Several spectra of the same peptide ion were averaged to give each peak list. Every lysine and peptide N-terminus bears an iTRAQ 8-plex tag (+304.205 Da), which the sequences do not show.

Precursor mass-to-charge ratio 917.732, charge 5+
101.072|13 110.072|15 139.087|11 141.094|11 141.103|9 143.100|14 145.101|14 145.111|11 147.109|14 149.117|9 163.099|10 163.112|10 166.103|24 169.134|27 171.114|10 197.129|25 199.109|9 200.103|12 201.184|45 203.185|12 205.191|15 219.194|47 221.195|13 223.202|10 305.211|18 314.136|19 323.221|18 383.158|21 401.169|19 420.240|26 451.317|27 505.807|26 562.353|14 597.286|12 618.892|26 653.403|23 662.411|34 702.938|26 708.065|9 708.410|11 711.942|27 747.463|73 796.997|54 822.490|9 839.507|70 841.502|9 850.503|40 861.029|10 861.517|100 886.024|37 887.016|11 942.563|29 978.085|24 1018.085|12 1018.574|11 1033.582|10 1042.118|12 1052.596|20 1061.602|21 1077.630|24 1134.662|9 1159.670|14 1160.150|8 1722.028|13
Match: GKTDLISVAVEPTDSPVIAQALAGEEIKPGPHK
P(correct): 99%
Elemental formula: C177[13C]28H343N51[15N]4O61
Calculated mass: 4583.6249 Da
Share of listed intensity explained: 70%
Backbone bonds with an ion: 19 of 32
Species: Escherichia coli
Peak identities: 451.317 y1 +K, 839.507 y5, 850.503 y10++, 886.024 y11++ +A, 942.563 y12++ +L, 978.085 y13++ +A, 1042.118 y14++ +Q, 1077.630 y15++ +A, 505.807 b4++, 562.353 b5++ +L, 618.892 b6++ +I, 662.411 b7++ +S, 711.942 b8++ +V, 747.463 b9++ +A, 796.997 b10++ +V, 1722.028 b11 +E, 861.517 b11++, 1018.085 b14++ +PTD, 1061.602 b15++ +S, 1159.670 b17++ +PV, 822.490 y5-NH3, 841.502 y10-H2O++, 653.403 b7-H2O++, 702.938 b8-H2O++, 1052.596 b15-H2O++, 169.134 internal PV-CO, 171.114 internal VA, 197.129 internal PV, 199.109 internal PT, 200.103 internal AQ, 314.136 internal PTD, 401.169 internal PTDS, 597.286 internal PTDSPV, 101.072 immonium Q, 110.072 immonium H, 305.211 intact tag, 1018.574 b14++ isotope

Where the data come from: Organism(s): Escherichia coli. Fragmentation = HCD.